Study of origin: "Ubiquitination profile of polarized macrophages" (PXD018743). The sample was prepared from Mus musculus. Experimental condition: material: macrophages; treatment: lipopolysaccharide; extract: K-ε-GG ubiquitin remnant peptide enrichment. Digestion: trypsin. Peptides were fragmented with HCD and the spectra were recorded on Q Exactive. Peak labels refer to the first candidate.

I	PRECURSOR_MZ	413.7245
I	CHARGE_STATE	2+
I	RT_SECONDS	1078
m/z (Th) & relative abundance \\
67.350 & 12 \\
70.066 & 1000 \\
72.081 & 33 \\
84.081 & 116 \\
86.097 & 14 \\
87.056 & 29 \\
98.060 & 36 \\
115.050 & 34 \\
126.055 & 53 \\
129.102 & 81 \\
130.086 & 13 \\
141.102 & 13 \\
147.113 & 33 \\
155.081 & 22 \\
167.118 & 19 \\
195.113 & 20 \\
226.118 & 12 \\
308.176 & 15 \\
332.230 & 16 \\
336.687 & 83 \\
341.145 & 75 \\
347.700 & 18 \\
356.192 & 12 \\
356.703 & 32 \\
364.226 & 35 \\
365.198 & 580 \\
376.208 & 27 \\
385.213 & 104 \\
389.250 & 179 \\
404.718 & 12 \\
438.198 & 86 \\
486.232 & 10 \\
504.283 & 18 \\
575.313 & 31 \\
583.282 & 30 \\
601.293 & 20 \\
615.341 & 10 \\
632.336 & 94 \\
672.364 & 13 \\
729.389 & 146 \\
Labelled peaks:
147.113 y1
389.250 y2
504.283 y3
575.313 y4
632.336 y5
729.389 y6
365.198 y6²⁺
195.113 b2
438.198 b5
129.102 y1-H2O
130.086 y1-NH3
356.192 y6-H2O²⁺
167.118 a2
404.718 prec-H2O²⁺
155.081 int PG
226.118 int PGA
341.145 int PGAD
486.232 int GADK(gg)
583.282 int PGADK(gg)
70.066 immonium P
84.081 immonium K-NH3
Best match: PPGADK(gg)K, firm, 99%
Mods: a diglycine remnant of ubiquitin on K6 | Elemental formula: C35H59N11O12 | Theoretical neutral mass: 825.4345 Da | Precursor error: -0.0 ppm | Share of listed intensity explained: 81% | Bond coverage: 6 of 6 | Measured neutral mass: 825.434 Da